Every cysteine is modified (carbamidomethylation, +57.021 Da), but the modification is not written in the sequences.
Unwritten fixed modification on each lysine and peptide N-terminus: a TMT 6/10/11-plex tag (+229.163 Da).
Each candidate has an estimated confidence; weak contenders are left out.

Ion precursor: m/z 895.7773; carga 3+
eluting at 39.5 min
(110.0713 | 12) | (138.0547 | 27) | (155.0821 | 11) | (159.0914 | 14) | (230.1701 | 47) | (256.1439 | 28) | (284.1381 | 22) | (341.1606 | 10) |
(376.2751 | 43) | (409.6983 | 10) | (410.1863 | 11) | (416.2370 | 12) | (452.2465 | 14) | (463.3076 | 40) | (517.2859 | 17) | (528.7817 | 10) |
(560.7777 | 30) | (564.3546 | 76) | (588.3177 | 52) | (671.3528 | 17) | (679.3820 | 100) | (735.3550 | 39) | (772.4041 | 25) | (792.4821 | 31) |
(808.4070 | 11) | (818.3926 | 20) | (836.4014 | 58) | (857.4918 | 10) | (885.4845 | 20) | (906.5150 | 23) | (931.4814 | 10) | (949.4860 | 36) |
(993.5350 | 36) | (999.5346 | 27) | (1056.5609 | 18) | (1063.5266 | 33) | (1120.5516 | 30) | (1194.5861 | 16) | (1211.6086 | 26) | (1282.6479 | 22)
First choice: GETAM[+15.9949]TINGPWAW[+31.9898]SNIDTSK
Confidence in the match: 0.90
Other candidates: none in contention
Mods: oxidation on M5 and dioxidation on W13
Elemental formula: C111[13C]8H183N27[15N]2O39S
Theoretical neutral mass: 2684.3158 Da
Precursor error: -2.1 ppm
Explained intensity: 84%
Bond coverage: 16 of 19
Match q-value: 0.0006
From protein: Maltose/maltodextrin-binding periplasmic protein (malE, P0AEX9)
Species: Escherichia coli
Observed mass: 2684.310 Da
Order not shown by the fragments: G1-E2, P10-W11, N15-I16
Fragment ions:
* 679.3820 = y4+
* 564.3546 = y3+
* 836.4014 = b6+
* 588.3177 = b4+
* 230.1701 = intact tag
* 376.2751 = y1+
* 463.3076 = y2+
* 735.3550 = b5+
* 993.5350 = y7+
* 949.4860 = b7+
* 1063.5266 = b8+
* 1120.5516 = b9+
* 256.1439 = int. PW-CO
* 999.5346 = b8-CH4SO+
* 1211.6086 = y8+
* 772.4041 = b6-CH4SO+
* 906.5150 = y6+
* 1282.6479 = y9+
* 284.1381 = int. PW
* 818.3926 = b6-H2O+
* 885.4845 = b7-CH4SO+
* 517.2859 = b3+
* 671.3528 = b5-CH4SO+
* 1194.5861 = y8-NH3+
* 159.0914 = immonium W
* 416.2370 = b2+
* 155.0821 = int. GP
* 808.4070 = a6+
* 931.4814 = b7-H2O+
* 341.1606 = int. GPW

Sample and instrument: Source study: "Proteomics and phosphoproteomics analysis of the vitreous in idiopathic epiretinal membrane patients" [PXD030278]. The origin of the sample is Homo sapiens. Vitreous lysed with protease and phosphatase inhibitors, acetone-precipitated, trypsin-digested, TMT-labelled, high-pH RP fractionated into 9 fractions, IMAC phosphopeptide enrichment; nanoLC-MS/MS on Orbitrap Exploris 480 with FAIMS, DDA HCD. Conditions of this sample: material: vitreous humor. Digestion protease: trypsin. Fragment spectra were generated by HCD and measured on Orbitrap Exploris 480.